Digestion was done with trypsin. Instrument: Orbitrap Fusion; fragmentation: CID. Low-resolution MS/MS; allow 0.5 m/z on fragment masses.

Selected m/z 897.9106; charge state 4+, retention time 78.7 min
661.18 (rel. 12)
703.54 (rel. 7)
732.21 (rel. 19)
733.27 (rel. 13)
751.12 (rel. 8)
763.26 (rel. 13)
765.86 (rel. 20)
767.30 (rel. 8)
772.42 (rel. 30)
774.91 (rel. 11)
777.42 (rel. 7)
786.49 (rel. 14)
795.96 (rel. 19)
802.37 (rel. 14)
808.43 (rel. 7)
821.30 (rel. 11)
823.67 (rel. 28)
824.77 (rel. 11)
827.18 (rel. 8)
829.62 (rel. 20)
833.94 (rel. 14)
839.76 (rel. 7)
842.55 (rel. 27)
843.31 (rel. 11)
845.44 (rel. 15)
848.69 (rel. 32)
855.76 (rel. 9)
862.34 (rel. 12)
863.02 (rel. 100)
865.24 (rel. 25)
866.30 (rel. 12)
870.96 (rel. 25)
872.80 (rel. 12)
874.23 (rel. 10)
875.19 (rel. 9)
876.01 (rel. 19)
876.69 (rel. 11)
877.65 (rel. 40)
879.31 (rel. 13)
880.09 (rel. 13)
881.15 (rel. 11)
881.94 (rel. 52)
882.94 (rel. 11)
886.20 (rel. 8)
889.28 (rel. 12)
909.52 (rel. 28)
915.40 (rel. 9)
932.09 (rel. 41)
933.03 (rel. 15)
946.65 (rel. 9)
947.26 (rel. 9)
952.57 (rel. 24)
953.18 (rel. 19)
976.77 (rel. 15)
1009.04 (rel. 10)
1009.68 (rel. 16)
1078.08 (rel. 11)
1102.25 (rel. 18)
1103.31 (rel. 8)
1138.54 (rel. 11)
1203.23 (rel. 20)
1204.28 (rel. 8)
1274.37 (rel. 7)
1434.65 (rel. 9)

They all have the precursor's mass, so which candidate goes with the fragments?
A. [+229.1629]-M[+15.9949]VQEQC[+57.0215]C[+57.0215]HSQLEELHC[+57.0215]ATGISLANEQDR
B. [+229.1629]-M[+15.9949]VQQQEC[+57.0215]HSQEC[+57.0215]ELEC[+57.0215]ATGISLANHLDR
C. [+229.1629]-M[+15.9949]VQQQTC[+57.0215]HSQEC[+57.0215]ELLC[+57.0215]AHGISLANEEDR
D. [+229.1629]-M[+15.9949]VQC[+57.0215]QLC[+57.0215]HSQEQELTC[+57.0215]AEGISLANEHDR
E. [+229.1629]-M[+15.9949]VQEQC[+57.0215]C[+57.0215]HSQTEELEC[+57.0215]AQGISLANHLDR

Final answer: A, [+229.1629]-M[+15.9949]VQEQC[+57.0215]C[+57.0215]HSQLEELHC[+57.0215]ATGISLANEQDR.

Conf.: 99%
Labelled peaks: y5 (661.18), b9 2+ (703.54), y6 (732.21), b10 2+ (767.30), y14 2+ (786.49), y7-H2O (827.18), b19 3+ (848.69), y8 (932.09), y8 13C (933.03), b15 2+ (1078.08), y10 (1102.25), y10 13C (1103.31), y11 (1203.23), y12 (1274.37)